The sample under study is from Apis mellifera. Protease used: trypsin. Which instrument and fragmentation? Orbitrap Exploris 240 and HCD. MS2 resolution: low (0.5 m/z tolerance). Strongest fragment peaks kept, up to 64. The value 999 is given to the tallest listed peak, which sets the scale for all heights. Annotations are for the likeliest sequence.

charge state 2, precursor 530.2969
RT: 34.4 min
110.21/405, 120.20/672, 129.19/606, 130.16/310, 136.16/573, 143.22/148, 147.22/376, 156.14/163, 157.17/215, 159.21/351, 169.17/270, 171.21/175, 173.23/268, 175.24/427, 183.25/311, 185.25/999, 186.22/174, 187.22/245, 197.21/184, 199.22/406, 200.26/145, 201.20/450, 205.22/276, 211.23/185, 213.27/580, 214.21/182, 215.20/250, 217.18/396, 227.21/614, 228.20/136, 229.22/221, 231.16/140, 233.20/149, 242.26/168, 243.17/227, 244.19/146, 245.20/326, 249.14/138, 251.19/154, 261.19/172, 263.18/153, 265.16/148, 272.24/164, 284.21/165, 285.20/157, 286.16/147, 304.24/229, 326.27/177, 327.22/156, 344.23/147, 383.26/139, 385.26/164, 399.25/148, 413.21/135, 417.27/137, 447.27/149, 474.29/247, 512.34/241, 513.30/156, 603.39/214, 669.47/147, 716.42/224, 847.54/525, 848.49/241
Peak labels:
ion	m/z
y_1	175.24
y_4	474.29
y_5	603.39
y_6	716.42
y_7	847.54
b_2	213.27
b_3	344.23
y_1-H2O	157.17
y_2-H2O	272.24
b_3-H2O	326.27
a_2	185.25
y_7 isotope	848.49
ID: VIMLEALDR
Estimated probability: 0.99
Precursor error: -0.2 ppm
Matched intensity: 25%
Bond coverage: 5 of 8
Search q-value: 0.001
Protein: Small nuclear ribonucleoprotein G (552827, A0A7M7TFZ3)
Location: 67-75
Protein's organism: Apis mellifera
Observed mass: 1058.579 Da